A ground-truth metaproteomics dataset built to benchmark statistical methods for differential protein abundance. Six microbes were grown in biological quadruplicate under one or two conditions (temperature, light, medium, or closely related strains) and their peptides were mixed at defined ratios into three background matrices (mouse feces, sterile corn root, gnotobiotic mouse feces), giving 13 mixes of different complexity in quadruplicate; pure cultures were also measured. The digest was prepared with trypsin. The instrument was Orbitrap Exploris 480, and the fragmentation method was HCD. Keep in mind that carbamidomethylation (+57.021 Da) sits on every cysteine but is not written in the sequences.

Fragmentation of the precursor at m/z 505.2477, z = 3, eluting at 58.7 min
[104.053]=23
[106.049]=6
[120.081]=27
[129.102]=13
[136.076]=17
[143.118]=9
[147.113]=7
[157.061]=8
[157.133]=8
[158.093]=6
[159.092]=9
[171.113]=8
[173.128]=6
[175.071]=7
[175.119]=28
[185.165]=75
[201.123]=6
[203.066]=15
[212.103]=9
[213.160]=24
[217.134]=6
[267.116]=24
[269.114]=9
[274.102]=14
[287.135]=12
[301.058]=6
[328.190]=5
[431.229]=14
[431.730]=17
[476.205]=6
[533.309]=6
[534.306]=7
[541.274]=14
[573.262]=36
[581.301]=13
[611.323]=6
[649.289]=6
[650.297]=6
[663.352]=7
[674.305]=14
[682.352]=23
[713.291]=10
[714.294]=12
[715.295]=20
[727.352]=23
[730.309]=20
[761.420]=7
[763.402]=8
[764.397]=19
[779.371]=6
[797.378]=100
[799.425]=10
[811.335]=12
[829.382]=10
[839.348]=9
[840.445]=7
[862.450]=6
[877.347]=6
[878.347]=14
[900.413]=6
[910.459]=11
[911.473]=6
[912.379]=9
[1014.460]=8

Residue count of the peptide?
13 residues long.

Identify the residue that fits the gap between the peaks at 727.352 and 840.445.
Subtraction gives 113.093, which matches the residue mass of leucine or isoleucine (L/I) (113.084).

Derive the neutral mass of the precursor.
In daltons, 1512.721, from (m/z − 1.00728) × 3.

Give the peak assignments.
573.262 [y5]; 175.119 [y1]; 727.352 [b6]; 674.305 [y6]; 541.274 [b5]; 287.135 [y5++]; 159.092 [imm(W)]; 840.445 [b7]; 476.205 [y4]; 158.093 [b3++]

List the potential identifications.
SRAPEWITPGEDR (fairly confident, 90%)
Looks chimeric with: SDAIINAVSDTHDR [z=3] - 203.066 [b2]; 274.102 [b3]; 730.309 [y6]; 829.382 [y7]; 900.413 [y8]; 1014.460 [y9]